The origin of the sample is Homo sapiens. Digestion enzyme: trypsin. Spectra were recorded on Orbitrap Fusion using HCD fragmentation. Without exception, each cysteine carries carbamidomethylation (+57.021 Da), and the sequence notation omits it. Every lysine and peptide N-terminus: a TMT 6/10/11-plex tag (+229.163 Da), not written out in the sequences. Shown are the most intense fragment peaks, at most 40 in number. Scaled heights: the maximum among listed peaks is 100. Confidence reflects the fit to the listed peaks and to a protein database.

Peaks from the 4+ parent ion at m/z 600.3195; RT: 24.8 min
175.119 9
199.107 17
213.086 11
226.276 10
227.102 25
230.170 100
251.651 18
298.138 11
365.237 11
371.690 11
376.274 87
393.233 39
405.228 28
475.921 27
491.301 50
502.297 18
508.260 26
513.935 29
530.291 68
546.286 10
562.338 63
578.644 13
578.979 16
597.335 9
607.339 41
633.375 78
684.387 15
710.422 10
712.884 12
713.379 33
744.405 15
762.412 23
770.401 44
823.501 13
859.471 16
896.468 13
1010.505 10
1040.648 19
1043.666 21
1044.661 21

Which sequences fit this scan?
YHPDKNPDNPEAADK (secure, 99%)

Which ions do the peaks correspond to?
y1: 376.27
y2: 491.30
y3: 562.34
y4: 633.38
y5: 762.41
y6: 859.47
b1: 393.23
b2: 530.29
b4++: 371.69
b6++: 607.34
b6+++: 405.23
b8++: 713.38
b8+++: 475.92
b9++: 770.40
b9+++: 513.94
b10+++: 546.29
y5-H2O: 744.41
a1: 365.24
a2: 502.30
internal PE-CO: 199.11
internal PD: 213.09
internal PE: 227.10
internal PEA: 298.14
internal PDKN: 684.39
internal PDKNPD: 896.47
tag ion: 230.17

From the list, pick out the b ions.
b1, b2, b4, b6, b8, b9 and b10.